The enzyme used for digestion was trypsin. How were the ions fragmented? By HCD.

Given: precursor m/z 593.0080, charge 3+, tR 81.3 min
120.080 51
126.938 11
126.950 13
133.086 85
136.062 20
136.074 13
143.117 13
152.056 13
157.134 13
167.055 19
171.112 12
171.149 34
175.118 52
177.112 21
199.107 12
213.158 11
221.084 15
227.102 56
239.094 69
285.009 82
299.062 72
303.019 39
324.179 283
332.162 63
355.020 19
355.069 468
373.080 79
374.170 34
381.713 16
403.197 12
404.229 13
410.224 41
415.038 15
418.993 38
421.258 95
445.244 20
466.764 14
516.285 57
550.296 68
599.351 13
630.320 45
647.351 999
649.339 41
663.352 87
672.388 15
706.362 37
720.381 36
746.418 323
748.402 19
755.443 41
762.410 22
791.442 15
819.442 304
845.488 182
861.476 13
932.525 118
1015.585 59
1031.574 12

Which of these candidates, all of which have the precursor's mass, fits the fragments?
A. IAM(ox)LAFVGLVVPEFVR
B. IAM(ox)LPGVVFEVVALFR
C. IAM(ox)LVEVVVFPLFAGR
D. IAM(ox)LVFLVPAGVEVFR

IAM(ox)LAFVGLVVPEFVR, candidate A.

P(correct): 99%
Fragment ions: 120.080 F immonium, 143.117 GL-28 internal, 157.134 a_2, 171.112 GL internal, 175.118 y_1, 199.107 PE-28 internal, 213.158 LV internal, 227.102 PE internal, 324.179 y_5^2+, 332.162 b_3, 374.170 PEF internal, 404.229 y_3-17, 421.258 y_3, 445.244 b_4, 516.285 b_5, 550.296 y_4, 599.351 b_6-64, 630.320 y_5-17, 647.351 y_5, 663.352 b_6, 746.418 y_6, 755.443 b_8-64, 791.442 a_8, 819.442 b_8, 845.488 y_7, 932.525 b_9, 1015.585 y_9